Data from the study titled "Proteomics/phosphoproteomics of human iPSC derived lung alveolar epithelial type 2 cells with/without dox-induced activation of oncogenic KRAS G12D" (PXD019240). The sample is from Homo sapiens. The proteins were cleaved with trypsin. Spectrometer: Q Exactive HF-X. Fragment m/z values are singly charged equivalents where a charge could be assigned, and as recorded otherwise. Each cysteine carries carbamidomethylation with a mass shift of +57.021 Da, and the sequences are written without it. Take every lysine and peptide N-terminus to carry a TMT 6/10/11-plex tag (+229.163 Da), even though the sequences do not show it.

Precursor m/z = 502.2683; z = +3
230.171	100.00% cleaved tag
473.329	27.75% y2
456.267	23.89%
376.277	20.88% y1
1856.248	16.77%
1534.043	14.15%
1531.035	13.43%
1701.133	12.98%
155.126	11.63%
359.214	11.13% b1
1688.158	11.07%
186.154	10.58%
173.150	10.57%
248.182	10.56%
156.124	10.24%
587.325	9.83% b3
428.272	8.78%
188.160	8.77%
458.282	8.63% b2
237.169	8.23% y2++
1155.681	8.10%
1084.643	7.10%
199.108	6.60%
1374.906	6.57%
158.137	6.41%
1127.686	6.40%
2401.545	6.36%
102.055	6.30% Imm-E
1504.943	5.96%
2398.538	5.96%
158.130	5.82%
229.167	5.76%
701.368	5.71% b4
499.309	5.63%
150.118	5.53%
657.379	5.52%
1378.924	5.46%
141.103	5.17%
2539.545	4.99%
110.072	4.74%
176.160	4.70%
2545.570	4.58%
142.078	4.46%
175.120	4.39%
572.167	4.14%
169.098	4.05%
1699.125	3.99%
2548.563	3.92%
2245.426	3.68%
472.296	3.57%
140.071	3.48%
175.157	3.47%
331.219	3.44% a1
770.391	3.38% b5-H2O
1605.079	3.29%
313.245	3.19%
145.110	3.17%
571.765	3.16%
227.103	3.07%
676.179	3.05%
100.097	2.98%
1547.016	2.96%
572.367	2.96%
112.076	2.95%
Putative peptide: EVENSEDPK, probability 99%
Mods: only the fixed ones
Formula: C58[13C]8H107N13[15N]2O24
Theoretical neutral mass: 1503.7822 Da
Intensity explained: 37%
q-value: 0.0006
Source protein: Vinculin (VCL, P18206)
Protein positions: 770-778
Species: Homo sapiens
Stretches of unproven order: S5-D7